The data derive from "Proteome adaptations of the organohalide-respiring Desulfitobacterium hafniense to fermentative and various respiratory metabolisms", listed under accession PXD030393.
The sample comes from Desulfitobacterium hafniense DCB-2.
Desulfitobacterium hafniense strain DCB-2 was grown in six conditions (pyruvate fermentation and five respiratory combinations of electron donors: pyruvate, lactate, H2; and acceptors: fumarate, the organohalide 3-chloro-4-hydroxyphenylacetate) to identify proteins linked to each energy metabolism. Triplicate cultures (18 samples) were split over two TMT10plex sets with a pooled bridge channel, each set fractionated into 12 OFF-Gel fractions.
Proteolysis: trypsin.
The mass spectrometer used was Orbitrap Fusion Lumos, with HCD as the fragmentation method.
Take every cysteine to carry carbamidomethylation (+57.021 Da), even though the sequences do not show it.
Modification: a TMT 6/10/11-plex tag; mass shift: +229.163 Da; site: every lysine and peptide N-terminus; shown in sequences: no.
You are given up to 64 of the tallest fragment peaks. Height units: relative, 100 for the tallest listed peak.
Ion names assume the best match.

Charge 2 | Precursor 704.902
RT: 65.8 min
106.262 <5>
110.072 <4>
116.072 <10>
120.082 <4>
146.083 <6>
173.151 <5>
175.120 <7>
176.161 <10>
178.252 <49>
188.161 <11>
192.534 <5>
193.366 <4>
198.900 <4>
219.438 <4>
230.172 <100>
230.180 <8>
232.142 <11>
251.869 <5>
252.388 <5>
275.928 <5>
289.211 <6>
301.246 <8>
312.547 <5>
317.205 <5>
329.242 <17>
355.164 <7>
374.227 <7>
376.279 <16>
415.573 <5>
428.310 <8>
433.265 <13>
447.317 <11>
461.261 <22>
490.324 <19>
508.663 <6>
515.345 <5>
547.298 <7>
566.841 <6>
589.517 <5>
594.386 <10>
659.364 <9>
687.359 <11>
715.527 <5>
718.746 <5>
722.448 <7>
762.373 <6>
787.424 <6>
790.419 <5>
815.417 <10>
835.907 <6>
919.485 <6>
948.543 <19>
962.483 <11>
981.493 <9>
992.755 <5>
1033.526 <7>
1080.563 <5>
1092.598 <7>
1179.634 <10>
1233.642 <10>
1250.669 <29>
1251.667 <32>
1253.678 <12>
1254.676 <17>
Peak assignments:
mz,ion
376.279,y1
447.317,y2
594.386,y3
722.448,y4
948.543,y6
1092.598,y8
317.205,b1
374.227,b2
461.261,b3
687.359,b5
815.417,b6
962.483,b7
1033.526,b8
289.211,a1
433.265,a3
659.364,a5
787.424,a6
355.164,internal-PEQ
120.082,Imm-F
230.172,whole tag
Assignment: SGSPEQFAK, firm, 99%
Modified residues: only the fixed ones
Calculated monoisotopic mass: 1407.7764 Da
Share of listed intensity explained: 41%
From protein: CO dehydrogenase/acetyl-CoA synthase delta subunit, TIM barrel (Dhaf_2796, B8FXA1)
Residues: 134-142
Organism: Desulfitobacterium hafniense
Observed mass: 1407.789 Da
Stretches of unproven order: P4-E5